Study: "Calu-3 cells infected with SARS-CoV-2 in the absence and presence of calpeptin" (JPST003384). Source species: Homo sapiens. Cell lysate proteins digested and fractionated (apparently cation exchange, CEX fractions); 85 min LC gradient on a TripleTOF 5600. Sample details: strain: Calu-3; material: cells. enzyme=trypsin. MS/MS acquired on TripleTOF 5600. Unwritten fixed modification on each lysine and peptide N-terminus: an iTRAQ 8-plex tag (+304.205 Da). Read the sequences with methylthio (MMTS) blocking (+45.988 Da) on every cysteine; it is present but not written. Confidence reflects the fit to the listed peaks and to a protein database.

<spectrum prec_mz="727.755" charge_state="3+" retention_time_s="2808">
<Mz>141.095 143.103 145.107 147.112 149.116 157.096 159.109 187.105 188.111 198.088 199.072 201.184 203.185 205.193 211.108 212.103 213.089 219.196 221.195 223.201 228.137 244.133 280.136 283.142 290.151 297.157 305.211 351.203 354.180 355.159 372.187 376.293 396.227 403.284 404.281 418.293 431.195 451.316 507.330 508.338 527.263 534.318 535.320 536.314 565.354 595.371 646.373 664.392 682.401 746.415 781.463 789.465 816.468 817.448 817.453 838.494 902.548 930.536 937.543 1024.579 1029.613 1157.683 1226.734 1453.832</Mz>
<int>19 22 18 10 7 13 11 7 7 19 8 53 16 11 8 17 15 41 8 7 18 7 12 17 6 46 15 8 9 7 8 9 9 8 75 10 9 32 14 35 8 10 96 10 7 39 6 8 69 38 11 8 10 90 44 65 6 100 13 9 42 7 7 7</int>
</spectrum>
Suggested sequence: VMPNAIVQSVGVSSGK
Estimated probability: 0.99
Runners-up: -
Molecular formula: C81[13C]14H165N25[15N]2O28S; Bond coverage: 13 of 15; Protein match: Apoptosis-inducing factor 1, mitochondrial (AIFM1, O95831); Location: 363-378; Species: Homo sapiens
Ions assigned:
y1 +K: 451.316
y2 +G: 508.338
y3 +S: 595.371
y4 +S: 682.401
y5 +V: 781.463
y6 +G: 838.494
y8 +SV: 1024.579
b1 +V: 404.281
b2 +M: 535.320
b4 +PN: 746.415
b5 +A: 817.453
b6 +I: 930.536
b7 +V: 1029.613
y4-H2O: 664.392
a2: 507.330
int(VG): 157.096
int(SV): 187.105
int(PN): 212.103
int(PNA): 283.142
int(QSVG): 372.187
intact tag: 305.211